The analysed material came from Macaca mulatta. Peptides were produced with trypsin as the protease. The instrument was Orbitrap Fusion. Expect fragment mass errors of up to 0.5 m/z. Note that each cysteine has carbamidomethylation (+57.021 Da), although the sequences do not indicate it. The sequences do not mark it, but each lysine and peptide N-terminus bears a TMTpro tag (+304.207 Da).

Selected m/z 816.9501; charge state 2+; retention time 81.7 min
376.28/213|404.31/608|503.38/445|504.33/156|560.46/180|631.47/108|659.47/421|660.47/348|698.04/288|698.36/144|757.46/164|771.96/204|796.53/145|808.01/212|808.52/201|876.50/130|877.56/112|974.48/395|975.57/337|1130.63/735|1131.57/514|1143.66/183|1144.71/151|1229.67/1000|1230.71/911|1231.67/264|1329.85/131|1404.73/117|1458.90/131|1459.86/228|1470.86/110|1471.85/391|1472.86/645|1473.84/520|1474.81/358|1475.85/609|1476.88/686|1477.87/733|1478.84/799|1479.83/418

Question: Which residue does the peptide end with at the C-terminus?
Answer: Arginine, R.

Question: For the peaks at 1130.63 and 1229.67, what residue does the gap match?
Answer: The residue matching the gap of 99.04 is valine (V), residue mass 99.07.

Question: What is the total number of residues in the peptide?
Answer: 12 residues in total.

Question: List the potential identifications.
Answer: VVGVCGPGLWER, almost certain, 99%

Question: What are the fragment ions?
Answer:
1229.67  y11
1230.71  y11 13C
1130.63  y10
404.31  b1
1131.57  y10 13C
503.38  b2
659.47  b4
974.48  y8
376.28  a1
808.01  parent-18(2+)
1143.66  b9
560.46  b3
757.46  y6
504.33  b2 13C
1144.71  b9 13C
796.53  y7-18
1458.90  b11
1329.85  b10
876.50  b6
631.47  a4

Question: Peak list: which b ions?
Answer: b1, b2, b3, b4, b6, b9, b10 and b11.